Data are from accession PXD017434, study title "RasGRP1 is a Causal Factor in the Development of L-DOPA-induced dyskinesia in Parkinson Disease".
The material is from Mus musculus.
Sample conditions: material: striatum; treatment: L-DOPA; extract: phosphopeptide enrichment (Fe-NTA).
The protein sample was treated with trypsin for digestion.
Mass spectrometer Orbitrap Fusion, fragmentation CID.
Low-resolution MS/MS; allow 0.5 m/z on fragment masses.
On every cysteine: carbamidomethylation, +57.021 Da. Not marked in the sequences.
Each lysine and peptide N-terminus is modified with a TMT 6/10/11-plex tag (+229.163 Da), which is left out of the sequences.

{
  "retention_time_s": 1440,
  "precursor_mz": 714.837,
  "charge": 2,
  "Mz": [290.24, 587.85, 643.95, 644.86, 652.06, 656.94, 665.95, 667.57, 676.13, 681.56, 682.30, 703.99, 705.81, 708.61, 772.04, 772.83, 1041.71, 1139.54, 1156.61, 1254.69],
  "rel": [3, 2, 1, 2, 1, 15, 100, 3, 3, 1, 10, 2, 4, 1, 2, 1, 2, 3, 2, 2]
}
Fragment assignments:
290.24,y2
682.30,b3
1139.54,b8
1254.69,b9
1041.71,b8-H3PO4
1156.61,b9-H3PO4
665.95,parent-H3PO4(2+)
705.81,parent-H2O(2+)
Best match: RES[Phospho]VVSGDDR, probability 0.60 or RESVVS[Phospho]GDDR, probability 0.25
The site of the modification is ambiguous.
Observed mass: 1427.659 Da